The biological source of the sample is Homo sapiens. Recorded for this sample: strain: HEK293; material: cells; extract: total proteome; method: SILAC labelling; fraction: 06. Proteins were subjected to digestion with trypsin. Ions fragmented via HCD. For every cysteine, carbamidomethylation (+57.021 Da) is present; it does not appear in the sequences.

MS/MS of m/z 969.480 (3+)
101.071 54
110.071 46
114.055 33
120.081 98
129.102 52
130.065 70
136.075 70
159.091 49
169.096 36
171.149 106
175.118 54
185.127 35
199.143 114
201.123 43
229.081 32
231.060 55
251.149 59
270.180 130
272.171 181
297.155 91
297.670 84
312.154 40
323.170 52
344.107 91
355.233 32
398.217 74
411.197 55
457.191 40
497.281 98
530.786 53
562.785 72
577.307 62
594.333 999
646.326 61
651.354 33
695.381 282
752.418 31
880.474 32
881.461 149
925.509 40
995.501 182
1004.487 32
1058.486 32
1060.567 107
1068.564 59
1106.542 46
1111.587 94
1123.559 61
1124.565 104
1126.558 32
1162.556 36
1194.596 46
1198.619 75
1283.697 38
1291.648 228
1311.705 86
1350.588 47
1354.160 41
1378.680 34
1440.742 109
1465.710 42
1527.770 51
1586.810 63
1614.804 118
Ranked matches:
1) VVALAEGREWSLESSPAQNWTPPQPR picked at isotope +1: highly likely, 90%
PTMs: none; Molecular formula: C129H197N37O40; Monoisotopic mass: 2904.4519 Da; Share of listed intensity explained: 77%; Bonds covered: 18 of 25; From protein: ADP-ribosylation factor GTPase-activating protein 1 (ARFGAP1, Q8N6T3); Location: 115-140; Protein's organism: Homo sapiens; Observed mass: 2905.418 Da (M+1 peak); Residues whose order the peaks leave open: L4-E9, P23-Q24
Explained peaks: 101.07 [imm Q], 159.09 [imm W], 169.10 [int PA], 171.15 [a2], 175.12 [y1], 185.13 [int AL], 199.14 [b2], 201.12 [int SL], 270.18 [b3], 272.17 [y2], 297.16 [int PAQ], 297.67 [y5++], 323.17 [int PPQ], 355.23 [int VALA], 411.20 [int PAQN], 497.28 [y4], 577.31 [y5-NH3], 594.33 [y5], 646.33 [y11++], 695.38 [y6], 881.46 [y7], 925.51 [b9], 995.50 [y8], 1004.49 [b19-NH3++], 1106.54 [y9-NH3], 1111.59 [b10], 1123.56 [y9], 1124.57 [y9 13C], 1194.60 [y10], 1198.62 [b11], 1283.70 [a12], 1291.65 [y11], 1311.71 [b12], 1354.16 [y24++], 1378.68 [y12], 1440.74 [b13], 1465.71 [y13], 1527.77 [b14], 1586.81 [a15], 1614.80 [b15]